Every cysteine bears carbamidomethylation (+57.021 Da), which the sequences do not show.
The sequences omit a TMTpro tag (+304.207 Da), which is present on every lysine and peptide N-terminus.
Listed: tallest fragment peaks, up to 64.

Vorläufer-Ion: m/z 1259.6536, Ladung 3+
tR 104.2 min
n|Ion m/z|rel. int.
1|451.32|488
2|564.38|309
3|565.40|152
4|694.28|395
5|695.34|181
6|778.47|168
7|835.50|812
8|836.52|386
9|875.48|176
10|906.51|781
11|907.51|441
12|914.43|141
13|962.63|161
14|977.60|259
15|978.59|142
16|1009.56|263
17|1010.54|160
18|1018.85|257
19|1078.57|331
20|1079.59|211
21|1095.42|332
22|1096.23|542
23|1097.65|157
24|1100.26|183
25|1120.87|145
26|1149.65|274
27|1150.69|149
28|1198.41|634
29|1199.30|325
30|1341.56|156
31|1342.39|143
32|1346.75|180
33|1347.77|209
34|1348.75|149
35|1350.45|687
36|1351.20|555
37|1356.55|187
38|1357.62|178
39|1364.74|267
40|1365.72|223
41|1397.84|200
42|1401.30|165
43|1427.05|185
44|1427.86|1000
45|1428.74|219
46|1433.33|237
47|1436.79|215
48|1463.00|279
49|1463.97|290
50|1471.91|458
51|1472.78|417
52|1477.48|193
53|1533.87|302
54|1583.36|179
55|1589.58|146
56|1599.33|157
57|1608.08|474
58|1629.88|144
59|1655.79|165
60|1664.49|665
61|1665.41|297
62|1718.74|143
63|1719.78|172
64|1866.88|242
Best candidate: DVSAFNASYSDSGLFGIYTISQATAAGDVIK, 0.99
Elemental formula: C157[13C]14H264N36[15N]4O55 | Matched intensity: 44% | Bond coverage: 14 of 30 | Protein: Cytochrome b-c1 complex subunit 2, mitochondrial (UQCRC2, P22695) | Protein positions: 322-352 | Organism: Homo sapiens | Measured neutral mass: 3775.939 Da
Identified fragments: 451.32 -> y1, 564.38 -> y2, 565.40 -> y2 M+1, 778.47 -> y4, 835.50 -> y5, 836.52 -> y5 M+1, 906.51 -> y6, 907.51 -> y6 M+1, 977.60 -> y7, 978.59 -> y7 M+1, 1009.56 -> b7 or b17-H2O++, 1018.85 -> b17++, 1078.57 -> y8, 1079.59 -> y8 M+1, 1100.26 -> b18++, 1149.65 -> y9, 1346.75 -> y11-H2O or b10, 1347.77 -> y11-NH3, 1348.75 -> y11-NH3 M+1, 1350.45 -> b23++, 1364.74 -> y11, 1365.72 -> y11 M+1, 1471.91 -> b26++, 1477.48 -> y26++, 1629.88 -> y29++, 1718.74 -> b14, 1719.78 -> b14 M+1

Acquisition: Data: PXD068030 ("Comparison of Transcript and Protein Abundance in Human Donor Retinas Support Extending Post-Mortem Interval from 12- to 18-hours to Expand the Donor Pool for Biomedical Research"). Sample origin: Homo sapiens. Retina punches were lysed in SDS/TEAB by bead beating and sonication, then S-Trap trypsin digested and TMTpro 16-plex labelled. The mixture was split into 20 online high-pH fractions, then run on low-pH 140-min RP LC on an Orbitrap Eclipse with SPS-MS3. The peptides come from proteins digested with trypsin. Recorded with CID fragmentation (instrument: Orbitrap Eclipse). The fragment scans are low resolution (about ±0.5 m/z).